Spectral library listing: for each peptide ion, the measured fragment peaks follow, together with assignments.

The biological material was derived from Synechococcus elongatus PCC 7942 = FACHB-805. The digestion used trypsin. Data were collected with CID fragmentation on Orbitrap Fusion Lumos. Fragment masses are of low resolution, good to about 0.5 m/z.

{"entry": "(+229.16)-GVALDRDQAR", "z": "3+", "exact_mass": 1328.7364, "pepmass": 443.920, "data": [[158.0, 50, "y1-NH3"], [175.0, 131, "y1"], [230.2, 57], [246.2, 49, "y2"], [272.1, 53], [314.7, 118], [323.3, 702, "y5^2"], [345.3, 94], [349.6, 65], [356.2, 61, "y3-H2O"], [357.2, 61], [359.2, 105], [372.3, 79], [374.2, 504, "y3"], [375.2, 82, "y3+i"], [376.3, 78], [384.2, 98], [386.2, 129, "b2"], [400.2, 71], [407.4, 63], [408.2, 50], [421.4, 184, "b6^2"], [422.5, 127], [423.6, 62], [424.5, 57], [425.3, 90], [426.3, 151], [427.4, 66], [428.4, 75], [429.5, 126], [430.3, 274], [432.5, 91], [434.0, 157], [434.9, 205], [435.8, 69], [437.2, 79, "y7^2"], [438.1, 205, "prec-H2O^3"], [457.3, 327, "b3"], [458.3, 76, "b3+i"], [471.2, 90, "y4-H2O"], [472.5, 56], [478.9, 999, "b7^2"], [479.9, 142], [487.3, 52], [489.3, 254, "y4"], [490.2, 48, "y4+i"], [529.5, 51], [543.0, 197, "b8^2"], [544.1, 51], [550.6, 62], [551.5, 60], [564.2, 121], [564.9, 125], [569.5, 90, "b9-H2O^2"], [570.3, 179, "b4"], [578.4, 464, "b9^2"], [579.4, 90], [586.7, 316], [587.5, 553], [588.5, 290], [628.5, 55], [685.4, 393, "b5"], [686.4, 187, "b5+i"], [743.3, 87, "y6-NH3"]]}
Match probability: 0.99

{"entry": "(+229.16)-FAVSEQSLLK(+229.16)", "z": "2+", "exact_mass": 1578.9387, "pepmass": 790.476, "data": [[376.2, 325, "y1"], [377.2, 143, "b1"], [448.3, 149, "b2"], [455.4, 242], [489.4, 202, "y2"], [519.5, 105], [547.3, 140, "b3"], [555.1, 301], [583.6, 93], [601.5, 424], [602.5, 111], [630.0, 376], [631.1, 100], [665.6, 219], [674.4, 80], [689.3, 130], [698.3, 80], [718.4, 122], [726.5, 77], [745.5, 81, "b5-H2O"], [746.4, 79], [757.4, 88], [759.1, 763], [760.1, 132], [761.2, 80], [763.5, 146, "b5"], [764.7, 91], [769.0, 112], [770.1, 88], [771.5, 182], [772.6, 483], [773.6, 999], [774.5, 232], [780.6, 202], [781.6, 334, "prec-H2O^2"], [782.5, 158], [796.5, 157], [909.6, 102], [928.5, 89, "y6-H2O"], [996.3, 160], [997.3, 120], [1033.6, 176, "y7"], [1034.6, 90, "y7+i"], [1037.6, 94], [1038.7, 81], [1061.4, 80], [1062.5, 116], [1108.6, 147], [1109.7, 100], [1132.7, 100, "y8"], [1165.7, 133], [1166.7, 116], [1201.7, 125], [1202.6, 119], [1203.7, 152, "y9"], [1204.6, 120], [1205.8, 84], [1258.7, 128], [1259.7, 88], [1405.8, 111], [1422.8, 112], [1423.7, 127], [1424.8, 148], [1425.8, 80]]}
Match probability: 0.99

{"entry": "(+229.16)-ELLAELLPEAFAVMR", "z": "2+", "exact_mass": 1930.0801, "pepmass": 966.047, "data": [[359.3, 222, "b1"], [472.4, 433, "b2"], [473.3, 81, "b2+i"], [585.5, 478, "b3"], [588.5, 96], [595.5, 85], [657.3, 96], [694.4, 160, "y6"], [707.5, 92], [743.1, 117], [785.5, 388, "b5"], [786.5, 92, "b5+i"], [806.5, 80, "y7-NH3"], [816.6, 96], [818.5, 102], [831.3, 86], [850.3, 143], [858.3, 143], [867.5, 102], [870.3, 96], [877.5, 92], [884.4, 90], [898.6, 544, "b6"], [899.6, 263, "b6+i"], [910.3, 78], [917.2, 107], [918.2, 114], [920.5, 803, "y8"], [921.5, 289, "y8+i"], [922.5, 211], [923.5, 139], [924.6, 84], [925.5, 101], [930.6, 190], [934.2, 530], [935.1, 134], [936.4, 219], [945.5, 317], [948.5, 999], [949.5, 285], [950.8, 161], [983.7, 160, "a7"], [999.4, 299], [1011.7, 900, "b7"], [1012.7, 396, "b7+i"], [1013.8, 91], [1033.6, 277, "y9"], [1034.5, 178, "y9+i"], [1035.5, 103], [1145.4, 97], [1146.7, 222, "y10"], [1147.7, 155, "y10+i"], [1163.0, 114], [1275.7, 238, "y11"], [1276.7, 146, "y11+i"], [1296.8, 85], [1346.7, 256, "y12"], [1347.8, 206, "y12+i"], [1459.8, 86, "y13"], [1461.8, 78], [1572.9, 86, "y14"], [1757.1, 78, "b14"], [1775.1, 101], [1777.8, 131]]}
Match probability: 0.99